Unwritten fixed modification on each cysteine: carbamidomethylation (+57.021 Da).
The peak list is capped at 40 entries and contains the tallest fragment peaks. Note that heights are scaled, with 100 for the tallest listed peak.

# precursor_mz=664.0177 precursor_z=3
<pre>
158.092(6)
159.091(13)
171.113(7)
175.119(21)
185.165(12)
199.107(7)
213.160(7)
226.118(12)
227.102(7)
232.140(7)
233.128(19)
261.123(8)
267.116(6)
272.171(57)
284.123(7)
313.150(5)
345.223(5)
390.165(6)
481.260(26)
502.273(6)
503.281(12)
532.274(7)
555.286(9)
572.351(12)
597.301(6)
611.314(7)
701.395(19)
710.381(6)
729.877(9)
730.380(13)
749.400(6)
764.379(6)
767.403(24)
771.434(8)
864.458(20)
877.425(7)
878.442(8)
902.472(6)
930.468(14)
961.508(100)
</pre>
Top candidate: LPQSAGGVGYVPYENLIGR
Confidence in the match: 99%
Alternatives: none in contention
Modifications: none
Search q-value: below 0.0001
Protein match: Signal peptidase I (lepB, Q5LNK4)
Species: Ruegeria pomeroyi
Neutral mass: 1989.031 Da
Ions assigned: y8 (961.508), y8(2+) (481.260), b9 (767.403), y1 (175.119), y7 (864.458), y6 (701.395), int. PY-28 (233.128), b10 (930.468), int. PYENLI (730.380), y5 (572.351), int. PQ (226.118), int. PY (261.123), y2 (232.140), int. IG (171.113), b7 (611.314), b9-18 (749.400), a10 (902.472), int. PYE (390.165), b8 (710.381), y1-17 (158.092), y3 (345.223), int. PQS (313.150)

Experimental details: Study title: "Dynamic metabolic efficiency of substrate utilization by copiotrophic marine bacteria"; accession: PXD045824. The study covers Alteromonas macleodii and Ruegeria pomeroyi DSS-3. Experimental condition: strain: DSS-3; material: cells; medium: acetate. Cleaved with trypsin. Measurements were performed with Orbitrap Fusion as the instrument.